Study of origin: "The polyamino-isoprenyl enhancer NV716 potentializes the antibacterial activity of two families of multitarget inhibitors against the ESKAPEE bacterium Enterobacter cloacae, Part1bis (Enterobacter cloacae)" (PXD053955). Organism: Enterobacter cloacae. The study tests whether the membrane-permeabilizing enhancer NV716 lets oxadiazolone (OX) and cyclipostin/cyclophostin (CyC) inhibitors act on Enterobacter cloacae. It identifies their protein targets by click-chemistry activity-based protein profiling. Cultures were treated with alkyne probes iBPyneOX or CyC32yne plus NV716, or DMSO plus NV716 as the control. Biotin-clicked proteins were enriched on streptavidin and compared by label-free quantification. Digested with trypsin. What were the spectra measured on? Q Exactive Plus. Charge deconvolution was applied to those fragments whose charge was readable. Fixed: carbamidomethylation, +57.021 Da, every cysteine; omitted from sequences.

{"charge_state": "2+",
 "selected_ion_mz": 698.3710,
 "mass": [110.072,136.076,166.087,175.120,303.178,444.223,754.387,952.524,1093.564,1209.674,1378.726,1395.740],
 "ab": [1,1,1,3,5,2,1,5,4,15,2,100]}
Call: GETRPVNPLEQR, probability 0.90
PTMs: none
Chemical formula: C58H98N20O20
Precursor mass error: +0.6 ppm
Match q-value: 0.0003
Observed mass: 1394.727 Da
Order not shown by the fragments: G1-E2, T3-R4, P5-N7, P8-E10
Peak identities: {"y1": 175.120, "y2": 303.178, "y8": 952.524, "y10": 1209.674, "b4": 444.223, "b7": 754.387, "b10": 1093.564, "precursor": 1395.740}